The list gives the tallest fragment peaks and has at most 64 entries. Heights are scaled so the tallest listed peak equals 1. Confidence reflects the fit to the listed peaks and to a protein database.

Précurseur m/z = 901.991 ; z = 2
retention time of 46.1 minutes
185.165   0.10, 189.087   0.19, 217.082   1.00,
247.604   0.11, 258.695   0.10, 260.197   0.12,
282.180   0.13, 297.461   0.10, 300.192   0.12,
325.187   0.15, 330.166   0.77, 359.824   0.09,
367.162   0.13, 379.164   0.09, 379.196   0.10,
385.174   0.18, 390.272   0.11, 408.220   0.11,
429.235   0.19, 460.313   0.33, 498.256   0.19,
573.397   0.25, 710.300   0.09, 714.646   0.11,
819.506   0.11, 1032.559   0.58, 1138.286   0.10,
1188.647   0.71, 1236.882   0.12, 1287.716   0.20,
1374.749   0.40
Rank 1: SELVSVGVGSAEDISLLK
Assignment confidence: 0.99
Runners-up: none found
Modifications: none; Theoretical neutral mass: 1801.9673 Da; Matched intensity: 73%; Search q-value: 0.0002
Fragment matches: 189.087 (a2), 217.082 (b2), 260.197 (y2), 282.180 (int. LVS-H2O), 300.192 (int. LVS), 330.166 (b3), 429.235 (b4), 460.313 (y4), 498.256 (b5-H2O), 573.397 (y5), 1032.559 (y10), 1188.647 (y12), 1287.716 (y13), 1374.749 (y14)

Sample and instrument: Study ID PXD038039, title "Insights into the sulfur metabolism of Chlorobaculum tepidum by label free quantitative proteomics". The analysed material came from Chlorobaculum tepidum TLS. Recorded for this sample: material: extracellular sulfur globules; time: 40 hours post incubation. Digestion of the proteins employed trypsin. Ion dissociation was performed by HCD.